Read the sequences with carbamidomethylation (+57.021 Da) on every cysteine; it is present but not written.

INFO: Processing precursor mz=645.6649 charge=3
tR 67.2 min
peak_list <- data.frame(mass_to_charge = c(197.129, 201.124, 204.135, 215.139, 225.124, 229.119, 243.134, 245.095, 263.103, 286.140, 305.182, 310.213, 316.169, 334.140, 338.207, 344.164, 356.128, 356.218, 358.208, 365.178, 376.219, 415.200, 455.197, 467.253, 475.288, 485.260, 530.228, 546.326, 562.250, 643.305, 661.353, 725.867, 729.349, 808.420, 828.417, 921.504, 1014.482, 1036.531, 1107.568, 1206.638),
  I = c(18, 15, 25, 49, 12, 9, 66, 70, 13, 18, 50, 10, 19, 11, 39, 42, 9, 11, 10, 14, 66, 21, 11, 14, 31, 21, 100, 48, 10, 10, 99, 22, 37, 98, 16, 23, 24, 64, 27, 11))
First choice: ELLEPM[Oxidation]VADLFDAVATGK - high, 99%
Monoisotopic mass: 1933.9707 Da
Share of listed intensity explained: 92%
Bonds covered: 14 of 17
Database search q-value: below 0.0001
Organism: Cupriavidus necator
Precursor neutral mass: 1933.973 Da
Residues the ladder does not order: E1-L2, P5-M6, G17-K18
Explained peaks: 201.12 [int(DL-CO)] | 204.14 [y2+] | 215.14 [a2+] | 225.12 [b2-H2O+] | 229.12 [int(DL)] | 243.13 [b2+] | 245.10 [int(PM[Oxidation])] | 263.10 [int(FD)] | 286.14 [int(VAD)] | 305.18 [y3+] | 334.14 [int(FDA)] | 338.21 [b3-H2O+] | 344.16 [int(PM[Oxidation]V)] | 356.22 [b3+] | 358.21 [y4-H2O+] | 376.22 [y4+] | 415.20 [int(PM[Oxidation]VA)] | 467.25 [b4-H2O+] | 475.29 [y5+] | 485.26 [b4+] | 530.23 [int(PM[Oxidation]VAD)] | 546.33 [y6+] | 661.35 [y7+] | 725.87 [y14++] | 729.35 [b6+] | 808.42 [y8+] | 828.42 [b7+] | 921.50 [y9+] | 1014.48 [b9+] | 1036.53 [y10+] | 1107.57 [y11+] | 1206.64 [y12+]

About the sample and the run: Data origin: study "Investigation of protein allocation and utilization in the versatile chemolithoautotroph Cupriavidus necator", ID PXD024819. The sample under study is from Cupriavidus necator H16. The sample: strain: H16 (DSM 428); genome: GCA_000009285.2; material: whole cells; setting: chemostat steady state; medium: minimal medium, ammonium limitation (fructose carbon source); dilution rate: 0.25 per hour. Digestion of the proteins employed trypsin. These are HCD spectra acquired on Q Exactive HF.